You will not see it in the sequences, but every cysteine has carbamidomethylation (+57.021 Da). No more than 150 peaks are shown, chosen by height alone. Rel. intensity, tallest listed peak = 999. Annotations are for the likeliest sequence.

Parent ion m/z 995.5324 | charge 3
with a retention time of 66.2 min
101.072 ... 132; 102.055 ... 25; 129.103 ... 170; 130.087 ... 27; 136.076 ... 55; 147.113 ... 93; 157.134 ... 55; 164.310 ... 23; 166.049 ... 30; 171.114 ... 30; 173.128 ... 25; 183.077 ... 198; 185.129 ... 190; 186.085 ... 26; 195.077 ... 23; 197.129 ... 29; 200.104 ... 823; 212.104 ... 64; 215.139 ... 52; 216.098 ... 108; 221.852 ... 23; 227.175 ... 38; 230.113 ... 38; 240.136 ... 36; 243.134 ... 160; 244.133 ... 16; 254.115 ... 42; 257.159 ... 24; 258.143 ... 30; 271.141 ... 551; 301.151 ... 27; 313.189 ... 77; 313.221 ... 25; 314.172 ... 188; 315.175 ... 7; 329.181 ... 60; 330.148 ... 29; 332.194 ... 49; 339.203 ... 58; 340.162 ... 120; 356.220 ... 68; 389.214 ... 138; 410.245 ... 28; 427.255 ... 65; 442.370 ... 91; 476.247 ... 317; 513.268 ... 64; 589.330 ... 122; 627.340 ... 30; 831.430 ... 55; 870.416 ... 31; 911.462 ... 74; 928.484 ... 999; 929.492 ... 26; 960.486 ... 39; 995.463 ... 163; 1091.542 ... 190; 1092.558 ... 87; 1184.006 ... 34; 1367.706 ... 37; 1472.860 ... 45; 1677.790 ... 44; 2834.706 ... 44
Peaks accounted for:
101.072 Imm-Q
102.055 Imm-E
129.103 y1-H2O
130.087 y1-NH3
136.076 Imm-Y
147.113 y1
157.134 internal AL-CO
171.114 internal IG
183.077 b2-NH3
185.129 internal AL
186.085 internal GQ
200.104 b2
212.104 internal PN
215.139 internal LE-CO
216.098 internal SQ
227.175 internal LL
230.113 y5-NH3^2
243.134 internal LE
254.115 b3-NH3
257.159 y2-H2O
258.143 y2-NH3
271.141 b3
313.189 internal QAL
314.172 internal ALE
315.175 internal ALE isotope
329.181 internal LSQ
332.194 y3
340.162 internal PNQ
356.220 internal LEL
389.214 y4
427.255 internal ALEL
476.247 y5
513.268 b5
589.330 y6
831.430 y8
911.462 y9-NH3
928.484 y9
929.492 y9 isotope
1091.542 y10
Plausible peptides:
1) AQALELLSQIGLADKENVYPNQLSGGQK | 90%
Calculated monoisotopic mass: 2983.5615 Da
Mass error: +4.7 ppm
Intensity explained: 84%
Bond coverage: 11 of 27
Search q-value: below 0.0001
Order taken from the database: A1-Q2, L4-E5, L6-V18, N21-Q22, G26-Q27

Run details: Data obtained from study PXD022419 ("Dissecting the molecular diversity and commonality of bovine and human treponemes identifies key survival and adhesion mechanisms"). Recorded for this sample: material: cell pellet. Proteolysis: trypsin. The experiment used Q Exactive as its mass spectrometer.